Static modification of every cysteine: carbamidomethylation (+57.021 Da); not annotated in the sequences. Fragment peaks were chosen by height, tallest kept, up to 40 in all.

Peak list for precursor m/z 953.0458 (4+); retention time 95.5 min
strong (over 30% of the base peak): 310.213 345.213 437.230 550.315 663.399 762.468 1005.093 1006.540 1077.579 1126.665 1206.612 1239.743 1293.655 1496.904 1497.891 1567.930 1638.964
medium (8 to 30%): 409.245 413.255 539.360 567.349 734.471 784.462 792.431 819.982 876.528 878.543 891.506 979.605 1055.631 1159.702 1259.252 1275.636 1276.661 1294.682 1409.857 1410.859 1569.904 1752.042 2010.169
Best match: LHWLLVEDAESPTPLVSGLLAASGLLFTHLAVLTPK
How sure: 0.99
Source protein: Galactosylgalactosylxylosylprotein 3-beta-glucuronosyltransferase 3 (B3gat3, P58158) | Position in protein: 106-141 | Taxon: Mus musculus | Precursor neutral mass: 3808.154 Da
Fragment matches: 310.213 int PLV; 345.213 y3+; 409.245 int PTPL; 413.255 int WLL; 437.230 b3+; 539.360 y5-H2O+; 550.315 b4+; 567.349 int PLVSGL; 663.399 b5+; 734.471 a6+; 762.468 b6+; 784.462 y15++; 819.982 y16++; 876.528 y17++; 878.543 y8+; 891.506 b7+; 979.605 y9+; 1005.093 y20++; 1006.540 b8+; 1077.579 b9+; 1126.665 y10+; 1159.702 y23++; 1206.612 b10+; 1239.743 y11+; 1275.636 b11-H2O+; 1293.655 b11+; 1409.857 y13+; 1410.859 y13+ 13C; 1496.904 y14+; 1567.930 y15+; 1638.964 y16+; 1752.042 y17+

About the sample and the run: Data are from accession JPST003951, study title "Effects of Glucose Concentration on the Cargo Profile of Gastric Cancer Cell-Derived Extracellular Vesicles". This one is from Mus musculus. Recorded for this sample: strain: GAN-KP gastric cancer cells; material: extracellular vesicles from conditioned medium. The peptides come from proteins digested with trypsin. Spectra from Q Exactive.